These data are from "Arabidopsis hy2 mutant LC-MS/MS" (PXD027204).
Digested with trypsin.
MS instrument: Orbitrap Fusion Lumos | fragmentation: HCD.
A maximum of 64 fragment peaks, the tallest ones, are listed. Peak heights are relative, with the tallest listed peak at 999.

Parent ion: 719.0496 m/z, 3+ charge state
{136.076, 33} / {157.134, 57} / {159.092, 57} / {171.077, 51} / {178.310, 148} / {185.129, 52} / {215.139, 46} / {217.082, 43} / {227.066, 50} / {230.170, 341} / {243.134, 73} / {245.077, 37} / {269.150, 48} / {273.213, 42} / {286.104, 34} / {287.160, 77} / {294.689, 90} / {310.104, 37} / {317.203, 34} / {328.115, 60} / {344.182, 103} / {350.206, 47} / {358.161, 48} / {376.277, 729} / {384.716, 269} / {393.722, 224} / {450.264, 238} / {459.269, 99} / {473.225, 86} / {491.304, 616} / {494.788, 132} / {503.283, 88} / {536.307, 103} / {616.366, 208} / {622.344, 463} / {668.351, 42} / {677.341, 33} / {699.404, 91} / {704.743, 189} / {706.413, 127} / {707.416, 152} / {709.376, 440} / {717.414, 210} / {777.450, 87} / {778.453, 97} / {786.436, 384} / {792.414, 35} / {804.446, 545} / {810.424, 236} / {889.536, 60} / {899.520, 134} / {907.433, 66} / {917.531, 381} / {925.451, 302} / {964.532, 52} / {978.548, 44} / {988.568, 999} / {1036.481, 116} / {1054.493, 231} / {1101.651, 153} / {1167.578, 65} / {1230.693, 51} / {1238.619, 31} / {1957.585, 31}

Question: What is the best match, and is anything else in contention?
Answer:
#1 (tmt)-SWLTSLAIEDTSMDK(tmt) (very high)

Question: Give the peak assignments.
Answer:
988.568 b7
376.277 y1
491.304 y2
804.446 b5
622.344 y3
709.376 y4
786.436 b5-H2O
917.531 b6
230.170 tag ion
925.451 y6
810.424 y5
1054.493 y7
717.414 b4
616.366 b3
1101.651 b8
899.520 b6-H2O
1036.481 y7-H2O
699.404 b4-H2O
503.283 b2
243.134 internal-IE
907.433 y6-H2O
1167.578 y8
889.536 a6
157.134 internal-LA-CO
159.092 immonium W
185.129 internal-LA
1230.693 b9
227.066 internal-ED-H2O
358.161 internal-IED
215.139 internal-LT
217.082 internal-DT
245.077 internal-ED
792.414 y5-H2O
317.203 b1
1238.619 y9